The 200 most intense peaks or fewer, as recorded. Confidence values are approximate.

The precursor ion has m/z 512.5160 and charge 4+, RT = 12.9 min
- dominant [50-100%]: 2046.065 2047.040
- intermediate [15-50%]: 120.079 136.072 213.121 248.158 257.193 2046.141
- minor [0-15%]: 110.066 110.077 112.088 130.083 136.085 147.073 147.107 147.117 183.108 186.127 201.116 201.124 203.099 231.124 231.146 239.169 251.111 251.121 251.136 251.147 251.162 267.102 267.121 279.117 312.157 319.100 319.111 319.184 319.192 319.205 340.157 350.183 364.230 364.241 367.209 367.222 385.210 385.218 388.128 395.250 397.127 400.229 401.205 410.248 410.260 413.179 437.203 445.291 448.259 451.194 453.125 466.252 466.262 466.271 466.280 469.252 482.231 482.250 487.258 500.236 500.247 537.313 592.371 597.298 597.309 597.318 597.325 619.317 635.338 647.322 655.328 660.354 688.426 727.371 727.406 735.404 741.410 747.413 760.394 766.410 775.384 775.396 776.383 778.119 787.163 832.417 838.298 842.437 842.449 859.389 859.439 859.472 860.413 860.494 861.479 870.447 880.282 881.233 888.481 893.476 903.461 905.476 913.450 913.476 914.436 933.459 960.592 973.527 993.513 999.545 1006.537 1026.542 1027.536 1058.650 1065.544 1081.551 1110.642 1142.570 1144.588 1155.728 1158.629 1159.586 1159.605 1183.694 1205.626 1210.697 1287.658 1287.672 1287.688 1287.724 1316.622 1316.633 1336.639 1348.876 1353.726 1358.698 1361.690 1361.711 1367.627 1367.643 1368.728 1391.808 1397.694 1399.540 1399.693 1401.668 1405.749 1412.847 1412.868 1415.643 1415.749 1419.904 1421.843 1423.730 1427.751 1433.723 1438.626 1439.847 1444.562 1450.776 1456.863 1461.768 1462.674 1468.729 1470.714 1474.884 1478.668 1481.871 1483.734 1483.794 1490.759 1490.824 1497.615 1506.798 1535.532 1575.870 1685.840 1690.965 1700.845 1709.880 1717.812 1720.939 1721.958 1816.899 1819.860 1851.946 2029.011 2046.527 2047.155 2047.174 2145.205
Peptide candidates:
* EVRDFQLRDKYMFATK - confident, 99%
Mods: none; Theoretical neutral mass: 2046.0357 Da; Source protein: Sortilin-related receptor (SORL1, Q92673); Residues: 296-311; Organism: Homo sapiens; Residues the ladder does not order: E1-R3, R8-D9
What each peak is: 2047.040 = parent | 120.079 = imm F | 248.158 = y2 | 1287.688 = b10 | 482.231 = b4-H2O | 1159.586 = b9 | 130.083 = y1-NH3 | 466.262 = y4 | 500.247 = b4 | 1159.605 = y9 | 597.309 = y5 | 319.192 = y3 | 635.338 = b10-H2O(2+) | 147.117 = y1 | 1450.776 = b11 | 647.322 = b5 | 619.317 = a5 | 775.384 = b6 | 201.124 = a2 | 448.259 = y4-H2O | 760.394 = y6 | 112.088 = imm R-NH3 | 385.218 = b3 | 367.209 = b3-H2O | 1027.536 = b8-NH3 | 1142.570 = b9-NH3 | 1026.542 = b8-H2O | 888.481 = b7 | 870.447 = b7-H2O | 1433.723 = b11-NH3

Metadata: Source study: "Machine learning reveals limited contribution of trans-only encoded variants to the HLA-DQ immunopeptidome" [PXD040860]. Sample species: Homo sapiens. The workflow contained no protease digestion step. Measurements were performed with TripleTOF 5600 as the instrument.